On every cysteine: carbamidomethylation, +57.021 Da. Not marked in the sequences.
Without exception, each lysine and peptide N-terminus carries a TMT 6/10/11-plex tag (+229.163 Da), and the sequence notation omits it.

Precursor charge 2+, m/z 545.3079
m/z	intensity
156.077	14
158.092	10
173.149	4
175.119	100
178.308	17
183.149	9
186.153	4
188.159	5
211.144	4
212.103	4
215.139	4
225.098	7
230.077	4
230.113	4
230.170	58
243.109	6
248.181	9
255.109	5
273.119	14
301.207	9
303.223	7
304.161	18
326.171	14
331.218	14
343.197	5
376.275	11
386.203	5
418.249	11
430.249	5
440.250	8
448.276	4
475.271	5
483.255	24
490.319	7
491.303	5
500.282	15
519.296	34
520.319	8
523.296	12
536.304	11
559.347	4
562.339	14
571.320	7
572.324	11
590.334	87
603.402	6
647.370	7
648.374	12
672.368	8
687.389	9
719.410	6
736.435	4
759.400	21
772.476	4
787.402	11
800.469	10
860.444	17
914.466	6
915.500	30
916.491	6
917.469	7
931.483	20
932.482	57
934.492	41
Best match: TSTAPLDR (very strong)
Calculated mass: 1088.6029 Da | Precursor error: -1.5 ppm | Explained intensity: 58% | Bonds covered: 7 of 7 | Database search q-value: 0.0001 | Species: Mus musculus | Measured neutral mass: 1088.601 Da | Order not shown by the fragments: none
Fragment matches: 175.12: y1; 500.28: y4; 571.32: y5; 672.37: y6; 759.40: y7; 331.22: b1; 418.25: b2; 519.30: b3; 590.33: b4; 687.39: b5; 800.47: b6; 915.50: b7; 158.09: y1-17; 273.12: y2-17; 386.20: y3-17; 483.26: y4-17; 572.32: b4-18; 303.22: a1; 491.30: a3; 562.34: a4; 772.48: a6; 536.30: parent-18(2+); 183.15: int. PL-28; 211.14: int. PL; 326.17: int. PLD; 230.17: cleaved tag

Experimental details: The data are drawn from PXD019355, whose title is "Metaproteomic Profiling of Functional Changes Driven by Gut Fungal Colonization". Taxon: Mus musculus. The proteins had been digested by trypsin. Mass spectrometer: Orbitrap Fusion Lumos. Fragmentation method: HCD.